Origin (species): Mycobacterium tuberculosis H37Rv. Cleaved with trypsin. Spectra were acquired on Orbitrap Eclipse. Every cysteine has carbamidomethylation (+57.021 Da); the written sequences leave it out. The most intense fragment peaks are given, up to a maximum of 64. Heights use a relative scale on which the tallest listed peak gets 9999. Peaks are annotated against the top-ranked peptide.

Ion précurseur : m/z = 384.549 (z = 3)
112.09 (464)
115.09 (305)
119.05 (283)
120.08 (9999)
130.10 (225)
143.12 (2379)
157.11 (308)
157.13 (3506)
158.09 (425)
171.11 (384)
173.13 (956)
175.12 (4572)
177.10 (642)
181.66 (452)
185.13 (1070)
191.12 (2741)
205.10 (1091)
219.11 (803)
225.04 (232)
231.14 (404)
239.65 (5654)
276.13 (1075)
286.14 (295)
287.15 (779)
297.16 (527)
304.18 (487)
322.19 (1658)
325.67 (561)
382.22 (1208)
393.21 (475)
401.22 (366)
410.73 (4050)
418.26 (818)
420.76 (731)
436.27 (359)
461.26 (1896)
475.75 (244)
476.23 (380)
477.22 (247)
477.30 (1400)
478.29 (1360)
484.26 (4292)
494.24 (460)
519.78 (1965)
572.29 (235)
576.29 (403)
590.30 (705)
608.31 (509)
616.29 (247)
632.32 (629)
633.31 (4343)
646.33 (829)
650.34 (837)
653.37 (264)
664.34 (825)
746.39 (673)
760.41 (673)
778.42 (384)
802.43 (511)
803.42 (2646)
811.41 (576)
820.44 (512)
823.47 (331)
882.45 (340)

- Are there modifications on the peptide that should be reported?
  No, there is none to report.

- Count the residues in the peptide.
  A total of 10 residues.

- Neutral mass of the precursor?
  Neutral mass: 1150.625 Da; formula: (m/z − 1.00728) × 3.

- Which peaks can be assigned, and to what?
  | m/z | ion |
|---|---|
| 112.09 | immonium R-NH3 |
| 120.08 | immonium F |
| 143.12 | GI-CO internal |
| 157.11 | y1-H2O |
| 157.13 | a2 |
| 158.09 | y1-NH3 |
| 171.11 | GI internal |
| 175.12 | y1 |
| 177.10 | FG-CO internal |
| 185.13 | b2 |
| 191.12 | AF-CO internal |
| 205.10 | FG internal |
| 219.11 | AF internal |
| 231.14 | y3-NH3 2+ |
| 239.65 | y3 2+ |
| 276.13 | AFG internal |
| 286.14 | IGD internal |
| 297.16 | y4 2+ |
| 304.18 | FR internal |
| 325.67 | y5 2+ |
| 382.22 | y6 2+ |
| 410.73 | y7 2+ |
| 461.26 | y3-NH3 |
| 475.75 | y8-NH3 2+ |
| 476.23 | GDFR internal |
| 478.29 | y3 |
| 484.26 | y8 2+ |
| 519.78 | y9 2+ |
| 576.29 | y4-NH3 |
| 632.32 | y5-H2O |
| 633.31 | y5-NH3 |
| 650.34 | y5 |
| 746.39 | y6-NH3 |
| 802.43 | y7-H2O |
| 803.42 | b8-H2O |
| 820.44 | y7 |

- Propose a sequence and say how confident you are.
  LAFGIGDFRR (prob. 0.98)

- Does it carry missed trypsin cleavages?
  1 skipped, after R9.

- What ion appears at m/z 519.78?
  m/z 519.78 corresponds to y9 2+, i.e. the last 9 residues (AFGIGDFRR), charge 2+.

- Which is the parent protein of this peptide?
  Conserved protein (Rv3075c, I6YF40), residues 156 to 165.

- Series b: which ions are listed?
  b2.